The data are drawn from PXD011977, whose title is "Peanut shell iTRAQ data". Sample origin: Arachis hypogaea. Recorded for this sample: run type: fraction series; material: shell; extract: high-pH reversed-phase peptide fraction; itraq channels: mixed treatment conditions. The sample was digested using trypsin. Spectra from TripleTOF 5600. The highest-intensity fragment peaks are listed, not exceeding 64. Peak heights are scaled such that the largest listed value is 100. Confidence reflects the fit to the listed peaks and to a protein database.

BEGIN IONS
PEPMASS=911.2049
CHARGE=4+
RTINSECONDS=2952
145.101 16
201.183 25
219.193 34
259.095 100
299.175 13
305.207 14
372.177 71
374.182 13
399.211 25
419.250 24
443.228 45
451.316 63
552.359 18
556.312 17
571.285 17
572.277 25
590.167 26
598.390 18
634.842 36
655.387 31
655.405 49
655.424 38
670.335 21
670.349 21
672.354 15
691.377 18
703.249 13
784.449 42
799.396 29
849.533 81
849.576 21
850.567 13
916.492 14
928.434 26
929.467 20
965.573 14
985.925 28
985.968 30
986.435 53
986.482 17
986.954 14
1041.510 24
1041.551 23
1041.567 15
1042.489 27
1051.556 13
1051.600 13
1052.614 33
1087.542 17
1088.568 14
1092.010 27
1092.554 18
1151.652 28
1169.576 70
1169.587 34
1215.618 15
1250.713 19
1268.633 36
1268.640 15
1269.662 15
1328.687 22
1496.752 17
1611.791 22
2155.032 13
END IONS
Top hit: [+304.2054]-NHQDELQVIDDEDDLVMLEGNMEGFK[+304.2054] (99%)
PTMs: an iTRAQ 8-plex tag on the N-terminus and an iTRAQ 8-plex tag on K26 | Error: +11.5 ppm | Bond coverage: 18 of 25 | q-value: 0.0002 | Neutral mass: 3640.790 Da | Order not shown by the fragments: Q3-D4, E12-L15, E19-M22
Marked peaks: 419.250 -> b1, 451.316 -> y1, 556.312 -> b2, 598.390 -> y2, 634.842 -> b8^2+, 655.405 -> y3, 691.377 -> b9^2+, 784.449 -> y4, 799.396 -> b4, 928.434 -> b5, 1041.510 -> b6, 1042.489 -> b15^2+, 1092.010 -> b16^2+, 1169.587 -> b7, 1215.618 -> y8, 1268.640 -> b8, 1328.687 -> y9, 1496.752 -> b10, 1611.791 -> b11